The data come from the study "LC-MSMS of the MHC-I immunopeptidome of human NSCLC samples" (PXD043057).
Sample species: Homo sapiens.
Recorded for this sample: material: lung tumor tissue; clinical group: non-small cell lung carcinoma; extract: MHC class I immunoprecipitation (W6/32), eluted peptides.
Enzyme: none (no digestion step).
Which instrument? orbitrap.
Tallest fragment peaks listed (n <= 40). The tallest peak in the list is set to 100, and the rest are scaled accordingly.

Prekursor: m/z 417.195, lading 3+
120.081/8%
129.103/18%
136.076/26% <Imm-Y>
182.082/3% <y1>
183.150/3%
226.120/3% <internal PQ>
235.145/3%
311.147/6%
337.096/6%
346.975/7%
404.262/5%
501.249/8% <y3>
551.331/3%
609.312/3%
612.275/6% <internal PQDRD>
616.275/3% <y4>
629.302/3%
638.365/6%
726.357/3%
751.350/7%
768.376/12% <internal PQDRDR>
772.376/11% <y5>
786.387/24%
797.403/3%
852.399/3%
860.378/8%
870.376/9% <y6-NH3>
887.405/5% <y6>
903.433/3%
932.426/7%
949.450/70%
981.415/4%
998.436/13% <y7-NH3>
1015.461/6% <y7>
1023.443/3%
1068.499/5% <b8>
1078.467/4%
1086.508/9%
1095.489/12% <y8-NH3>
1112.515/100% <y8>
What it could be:
  HPQDRDRYY: 99%
Chemical formula: C54H76N18O17
Monoisotopic mass: 1248.5636 Da
Matched intensity: 50%
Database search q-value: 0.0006
From protein: Heterogeneous nuclear ribonucleoprotein U-like protein 2 (HNRNPUL2, Q1KMD3)
Location: 729-737
Organism: Homo sapiens